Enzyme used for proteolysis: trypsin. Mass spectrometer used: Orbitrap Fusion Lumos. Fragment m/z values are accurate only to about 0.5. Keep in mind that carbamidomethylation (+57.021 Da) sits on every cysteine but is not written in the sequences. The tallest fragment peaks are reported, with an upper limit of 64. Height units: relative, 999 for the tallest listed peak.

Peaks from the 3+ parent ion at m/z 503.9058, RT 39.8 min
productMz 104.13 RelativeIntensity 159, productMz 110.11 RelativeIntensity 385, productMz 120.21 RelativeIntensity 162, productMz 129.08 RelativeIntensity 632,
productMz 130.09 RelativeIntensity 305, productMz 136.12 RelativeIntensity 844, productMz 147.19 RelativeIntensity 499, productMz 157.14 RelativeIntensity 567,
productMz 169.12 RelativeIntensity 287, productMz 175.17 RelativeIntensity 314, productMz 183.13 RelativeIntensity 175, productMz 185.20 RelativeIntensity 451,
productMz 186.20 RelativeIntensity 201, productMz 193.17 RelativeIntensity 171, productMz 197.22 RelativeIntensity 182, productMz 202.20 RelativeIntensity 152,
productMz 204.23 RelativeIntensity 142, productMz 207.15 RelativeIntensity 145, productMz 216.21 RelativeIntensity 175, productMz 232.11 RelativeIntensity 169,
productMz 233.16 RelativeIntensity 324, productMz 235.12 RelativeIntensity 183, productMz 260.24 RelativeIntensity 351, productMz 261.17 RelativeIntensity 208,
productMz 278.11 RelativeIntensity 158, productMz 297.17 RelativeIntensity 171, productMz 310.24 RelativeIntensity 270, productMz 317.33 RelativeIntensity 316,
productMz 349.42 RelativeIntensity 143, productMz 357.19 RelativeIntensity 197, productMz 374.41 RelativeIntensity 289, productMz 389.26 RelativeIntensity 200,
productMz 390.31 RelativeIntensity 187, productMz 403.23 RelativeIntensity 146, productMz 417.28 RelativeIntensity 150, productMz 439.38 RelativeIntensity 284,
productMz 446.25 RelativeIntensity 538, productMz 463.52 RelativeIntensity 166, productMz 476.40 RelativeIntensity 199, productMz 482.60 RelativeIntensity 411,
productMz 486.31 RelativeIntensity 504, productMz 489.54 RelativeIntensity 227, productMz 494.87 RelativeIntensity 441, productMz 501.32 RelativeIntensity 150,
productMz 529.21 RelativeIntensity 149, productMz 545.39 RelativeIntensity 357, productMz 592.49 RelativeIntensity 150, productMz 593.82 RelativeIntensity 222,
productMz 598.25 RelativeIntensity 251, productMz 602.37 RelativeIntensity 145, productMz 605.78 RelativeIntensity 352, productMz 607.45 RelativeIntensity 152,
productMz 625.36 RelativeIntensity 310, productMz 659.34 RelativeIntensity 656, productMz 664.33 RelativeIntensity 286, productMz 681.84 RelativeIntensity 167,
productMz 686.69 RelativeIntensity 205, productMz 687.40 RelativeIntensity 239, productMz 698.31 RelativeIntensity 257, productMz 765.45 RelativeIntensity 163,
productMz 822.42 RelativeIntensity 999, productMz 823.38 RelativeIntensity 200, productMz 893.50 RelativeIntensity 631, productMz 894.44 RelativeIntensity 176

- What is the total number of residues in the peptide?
  The peptide has 13 residues.

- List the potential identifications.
  M[Oxidation]IDRDQAGSMELK
Probability: 99%

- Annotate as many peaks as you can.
  147.19 y1, 260.24 y2, 389.26 y3, 607.45 y5, 664.33 y6, 625.36 y11++, 681.84 y12++, 129.08 y1-H2O, 233.16 a2, 104.13 imm. M

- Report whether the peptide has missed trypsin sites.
  1 (after R4).

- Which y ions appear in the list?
  y1, y2, y3, y5, y6, y11 and y12.

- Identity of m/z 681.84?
  The ion y12++ gives the peak at m/z 681.84; it corresponds to the last 12 residues (IDRDQAGSMELK), charge 2+.